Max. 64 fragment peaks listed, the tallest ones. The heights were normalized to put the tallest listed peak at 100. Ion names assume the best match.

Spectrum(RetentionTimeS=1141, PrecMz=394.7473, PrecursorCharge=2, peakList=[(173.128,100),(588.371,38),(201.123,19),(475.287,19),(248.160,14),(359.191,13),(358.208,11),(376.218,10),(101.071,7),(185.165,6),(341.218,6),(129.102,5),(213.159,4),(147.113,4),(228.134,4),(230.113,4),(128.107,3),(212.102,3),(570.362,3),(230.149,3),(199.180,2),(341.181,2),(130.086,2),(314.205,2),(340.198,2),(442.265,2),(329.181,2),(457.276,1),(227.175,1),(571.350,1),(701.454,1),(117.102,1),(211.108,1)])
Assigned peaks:
| m/z | ion |
|---|---|
| 147.11 | y1 |
| 248.16 | y2 |
| 376.22 | y3 |
| 475.29 | y4 |
| 588.37 | y5 |
| 701.45 | y6 |
| 201.12 | b2 |
| 314.21 | b3 |
| 129.10 | y1-H2O |
| 130.09 | y1-NH3 |
| 230.15 | y2-H2O |
| 358.21 | y3-H2O |
| 359.19 | y3-NH3 |
| 457.28 | y4-H2O |
| 570.36 | y5-H2O |
| 571.35 | y5-NH3 |
| 173.13 | a2 |
| 185.17 | internal-LV-CO |
| 199.18 | internal-LL-CO |
| 212.10 | internal-QT-H2O |
| 213.16 | internal-LV |
| 227.18 | internal-LL |
| 228.13 | internal-VQ |
| 230.11 | internal-QT |
| 329.18 | internal-VQT |
| 341.22 | internal-LVQ |
| 442.27 | internal-LVQT |
| 101.07 | imm. Q |
Leading candidate: SLLVQTK, 99%
Mods: none; Formula: C35H65N9O11; Calculated mass: 787.4804 Da; Error: -0.4 ppm; Bonds covered: 6 of 6; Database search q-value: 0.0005; Protein match: Large ribosomal subunit protein uL3 (RPL3, P39023); Organism: Homo sapiens

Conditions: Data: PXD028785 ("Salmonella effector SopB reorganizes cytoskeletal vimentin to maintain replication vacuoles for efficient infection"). The sample analysed here came from Homo sapiens. The study asks how the Salmonella Typhimurium effector SopB reorganizes host vimentin around Salmonella-containing vacuoles. Vimentin was immunoprecipitated from mock-treated and Salmonella-infected human epithelial cells, and the co-precipitated host and bacterial proteins were identified by LC-MS/MS. Cells lysed in NP40 buffer; anti-vimentin immunoprecipitation on Protein G Dynabeads; eluted in SDT buffer; LC-MS/MS on Q Exactive HF. Sample conditions: material: cell lysate; extract: anti-vimentin immunoprecipitation. Peptides were produced with trypsin as the protease. Acquired on Q Exactive HF with HCD.